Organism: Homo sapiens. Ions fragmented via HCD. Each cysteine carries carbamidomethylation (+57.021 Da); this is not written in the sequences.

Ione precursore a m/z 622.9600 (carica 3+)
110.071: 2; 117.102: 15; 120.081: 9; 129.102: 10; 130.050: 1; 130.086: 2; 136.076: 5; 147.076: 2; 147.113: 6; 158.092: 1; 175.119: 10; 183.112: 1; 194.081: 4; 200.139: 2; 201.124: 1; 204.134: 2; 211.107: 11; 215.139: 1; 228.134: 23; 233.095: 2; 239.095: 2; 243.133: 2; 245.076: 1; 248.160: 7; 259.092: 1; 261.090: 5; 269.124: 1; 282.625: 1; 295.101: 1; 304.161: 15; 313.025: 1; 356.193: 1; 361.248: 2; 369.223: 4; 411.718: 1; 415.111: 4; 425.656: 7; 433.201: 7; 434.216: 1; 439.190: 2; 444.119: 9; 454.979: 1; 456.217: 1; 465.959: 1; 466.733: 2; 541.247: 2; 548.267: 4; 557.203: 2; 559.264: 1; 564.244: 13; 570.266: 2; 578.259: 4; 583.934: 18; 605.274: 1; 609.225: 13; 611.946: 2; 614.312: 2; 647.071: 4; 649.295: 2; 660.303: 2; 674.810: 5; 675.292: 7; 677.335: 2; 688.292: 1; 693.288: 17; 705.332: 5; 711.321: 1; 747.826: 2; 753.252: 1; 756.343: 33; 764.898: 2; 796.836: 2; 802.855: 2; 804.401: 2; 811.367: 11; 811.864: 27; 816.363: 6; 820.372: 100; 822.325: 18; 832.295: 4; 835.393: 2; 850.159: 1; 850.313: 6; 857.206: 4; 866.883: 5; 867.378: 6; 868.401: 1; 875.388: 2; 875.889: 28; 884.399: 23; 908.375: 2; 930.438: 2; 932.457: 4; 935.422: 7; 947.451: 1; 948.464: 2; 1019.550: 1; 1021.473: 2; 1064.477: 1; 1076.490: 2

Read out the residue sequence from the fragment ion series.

The precursor's neutral mass is 1865.858 Da, given m/z 622.9600 and charge 3+.

y series | from C-terminus | start H2O + H+ (19.018):
y1 175.119: +156.101 = R
y2 304.161: +129.042 = E
y3 433.201: +129.040 = E
y4 564.244: +131.043 = M
y5 693.288: +129.044 = E
y6 822.325: +129.037 = E
y7 935.422: +113.097 = L/I
Gap from the last y ion to MH+: 931.44 = a gap, not read here

From the N-terminus, the b series, with one proton (1.007) as its origin:
b2 228.134: +227.127 = a mass that would fit A + R, or L/I + N, or Q + V
b3 356.193: +128.059 = Q
b ion 804.401: +448.208 = a gap, not read here
b ion 932.457: +128.056 = Q

So far the sequence reads [227.127 Da]Q[448.208 Da]QLEEMEER, with masses in place of the unread parts. Leu and Ile weigh the same, so both are written L.

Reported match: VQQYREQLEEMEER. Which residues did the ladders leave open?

The gap of 227.127 is VQ, calculated 227.127.
The gap of 448.208 is YRE, calculated 448.207.
Calculated mass 1865.858 Da; observed 1865.858 Da.

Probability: 99%
Identified fragments:
imm Y: 136.076
y1-NH3: 158.092
y1: 175.119
a2: 200.139
b2-NH3: 211.107
int LE-CO: 215.139
b2: 228.134
int EM-CO: 233.095
int LE: 243.133
int EE: 259.092
int EM: 261.090
y4²⁺: 282.625
y2: 304.161
b3: 356.193
y3: 433.201
b7²⁺: 466.733
y4: 564.244
y10²⁺: 674.810
y5: 693.288
y11-NH3²⁺: 747.826
y11²⁺: 756.343
b6: 804.401
y12-H2O²⁺: 811.367
y12-NH3²⁺: 811.864
y12²⁺: 820.372
y6: 822.325
y13-H2O²⁺: 875.388
y13-NH3²⁺: 875.889
y13²⁺: 884.399
b7: 932.457
y7: 935.422